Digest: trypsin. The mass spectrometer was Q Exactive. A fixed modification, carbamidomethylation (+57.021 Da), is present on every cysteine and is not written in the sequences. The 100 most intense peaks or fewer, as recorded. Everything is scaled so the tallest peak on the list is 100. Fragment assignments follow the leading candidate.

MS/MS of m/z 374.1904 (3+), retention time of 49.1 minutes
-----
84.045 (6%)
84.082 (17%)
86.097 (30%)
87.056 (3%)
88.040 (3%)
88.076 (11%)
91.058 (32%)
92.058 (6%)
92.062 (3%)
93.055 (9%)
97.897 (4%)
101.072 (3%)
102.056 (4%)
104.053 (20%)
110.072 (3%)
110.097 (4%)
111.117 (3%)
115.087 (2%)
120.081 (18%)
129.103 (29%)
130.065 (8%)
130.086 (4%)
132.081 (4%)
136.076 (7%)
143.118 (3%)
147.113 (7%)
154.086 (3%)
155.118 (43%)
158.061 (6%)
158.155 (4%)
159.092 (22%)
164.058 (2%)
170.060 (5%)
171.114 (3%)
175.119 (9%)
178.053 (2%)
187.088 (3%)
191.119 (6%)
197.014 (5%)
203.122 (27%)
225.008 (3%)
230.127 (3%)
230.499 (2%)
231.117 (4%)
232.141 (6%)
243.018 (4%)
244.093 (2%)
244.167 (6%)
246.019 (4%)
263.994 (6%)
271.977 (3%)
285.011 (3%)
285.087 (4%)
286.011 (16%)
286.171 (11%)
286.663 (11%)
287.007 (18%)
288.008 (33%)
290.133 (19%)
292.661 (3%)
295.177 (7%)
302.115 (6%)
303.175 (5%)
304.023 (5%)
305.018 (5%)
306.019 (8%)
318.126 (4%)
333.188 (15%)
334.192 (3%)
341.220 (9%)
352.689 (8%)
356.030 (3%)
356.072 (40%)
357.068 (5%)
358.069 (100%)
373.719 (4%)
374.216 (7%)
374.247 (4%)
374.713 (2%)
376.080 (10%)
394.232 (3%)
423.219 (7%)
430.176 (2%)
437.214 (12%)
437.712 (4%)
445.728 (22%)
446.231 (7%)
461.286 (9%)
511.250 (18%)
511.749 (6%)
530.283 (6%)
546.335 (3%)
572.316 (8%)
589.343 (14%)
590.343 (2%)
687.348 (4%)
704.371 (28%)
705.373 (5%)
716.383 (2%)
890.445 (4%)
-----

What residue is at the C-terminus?
R (arginine).

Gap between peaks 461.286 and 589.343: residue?
Between the peaks lies a gap of 128.057, matching glutamine (Q), for which the residue mass is 128.059.

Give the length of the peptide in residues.
Residues: 9.

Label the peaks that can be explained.
y1+ 175.119, y2+ 232.141, y3+ 333.188, y4+ 461.286, y5+ 589.343, y5++ 295.177, y6+ 704.371, y6++ 352.689, y7+ 890.445, y7++ 445.728, y8++ 511.250, b2+ 231.117, y5-NH3+ 572.316, y5-H2O++ 286.171, y5-NH3++ 286.663, y6-NH3+ 687.348, y7-NH3++ 437.214, a2+ 203.122, int. WDQ 430.176, imm(Q-NH3) 84.045, imm(K-NH3) 84.082, imm(D) 88.040, imm(Q) 101.072, imm(M) 104.053, imm(W) 159.092, y3+ 13C 334.192, y7-NH3++ 13C 437.712, y7++ 13C 446.231, y8++ 13C 511.749, y5+ 13C 590.343, y6+ 13C 705.373

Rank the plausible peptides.
VMWDQKTGR 99%